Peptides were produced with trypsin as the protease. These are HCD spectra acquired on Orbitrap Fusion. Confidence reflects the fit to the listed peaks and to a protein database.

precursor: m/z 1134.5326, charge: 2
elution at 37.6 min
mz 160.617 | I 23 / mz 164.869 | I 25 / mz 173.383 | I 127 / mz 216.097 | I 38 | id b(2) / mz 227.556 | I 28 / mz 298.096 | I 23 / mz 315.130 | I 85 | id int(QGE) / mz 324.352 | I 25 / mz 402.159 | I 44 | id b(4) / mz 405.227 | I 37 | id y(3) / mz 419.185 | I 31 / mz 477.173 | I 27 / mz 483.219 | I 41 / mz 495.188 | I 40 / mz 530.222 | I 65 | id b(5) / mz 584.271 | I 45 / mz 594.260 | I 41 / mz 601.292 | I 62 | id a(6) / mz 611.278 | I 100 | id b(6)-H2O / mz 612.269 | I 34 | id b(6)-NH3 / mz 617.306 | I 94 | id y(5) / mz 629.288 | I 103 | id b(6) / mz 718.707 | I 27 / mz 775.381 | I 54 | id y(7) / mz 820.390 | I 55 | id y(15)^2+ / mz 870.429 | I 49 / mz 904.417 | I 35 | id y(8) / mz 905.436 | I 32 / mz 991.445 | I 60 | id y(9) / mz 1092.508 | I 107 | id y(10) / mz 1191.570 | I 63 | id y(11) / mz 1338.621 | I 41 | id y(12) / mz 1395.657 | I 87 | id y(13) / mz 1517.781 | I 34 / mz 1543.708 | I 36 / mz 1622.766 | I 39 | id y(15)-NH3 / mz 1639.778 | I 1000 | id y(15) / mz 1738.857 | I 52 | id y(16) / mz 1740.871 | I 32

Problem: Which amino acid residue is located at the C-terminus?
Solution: Arginine, symbol R.

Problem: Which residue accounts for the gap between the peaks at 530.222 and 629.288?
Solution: The difference is 99.066, which corresponds to valine (V), residue mass 99.068.

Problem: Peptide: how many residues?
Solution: 21 residues.

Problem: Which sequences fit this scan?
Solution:
  SQGEQVPFGFVTSEGTPDMVR, probability 0.99

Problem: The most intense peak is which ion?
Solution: The annotation at m/z 1639.778 is y(15), which stands for the last 15 residues (PFGFVTSEGTPDMVR), charge 1+.

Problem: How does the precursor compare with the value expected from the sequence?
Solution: Against the calculated m/z of 1134.5337, the error is -1.0 ppm.